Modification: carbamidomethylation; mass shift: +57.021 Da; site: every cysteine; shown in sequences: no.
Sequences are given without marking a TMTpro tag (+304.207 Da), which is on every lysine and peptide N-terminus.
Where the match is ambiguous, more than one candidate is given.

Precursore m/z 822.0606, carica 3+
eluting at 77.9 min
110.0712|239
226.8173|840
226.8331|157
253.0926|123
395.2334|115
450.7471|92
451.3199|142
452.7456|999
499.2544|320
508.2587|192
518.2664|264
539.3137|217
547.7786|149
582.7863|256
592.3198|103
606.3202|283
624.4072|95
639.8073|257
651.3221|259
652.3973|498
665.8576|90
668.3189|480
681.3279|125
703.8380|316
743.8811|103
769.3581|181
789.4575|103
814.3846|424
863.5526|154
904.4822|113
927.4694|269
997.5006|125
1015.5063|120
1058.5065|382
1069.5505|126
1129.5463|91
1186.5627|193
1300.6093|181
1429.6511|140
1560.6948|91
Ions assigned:
110.0712 → imm(H)
253.0926 → HD internal
395.2334 → b4^2
452.7456 → b5^2
518.2664 → b6^2
539.3137 → b2
582.7863 → b7^2
624.4072 → a3
639.8073 → b8^2
651.3221 → y6
652.3973 → b3
668.3189 → b9^2
703.8380 → b10^2
769.3581 → b11^2
789.4575 → b4
814.3846 → y7
904.4822 → b5
927.4694 → y8
1058.5065 → y9
1129.5463 → y10
1186.5627 → y11
1300.6093 → y12
1429.6511 → y13
1560.6948 → y14
Shortlist:
1) SFIHDMENGAMIYGAAYNR (99%)
Modifications: only the fixed ones | Precursor error: -1.5 ppm | Share of listed intensity explained: 67% | Organism: Bdellovibrio bacteriovorus | Measured neutral mass: 2463.160 Da

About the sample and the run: Sample: Bdellovibrio bacteriovorus HD100. Sample conditions: strain: HD100 and K-12 MG1655; material: cell pellet; genotype: wild type; medium: Ca/HEPES buffer. Protein cleavage by trypsin. The mass spectrometer was Orbitrap Fusion Lumos.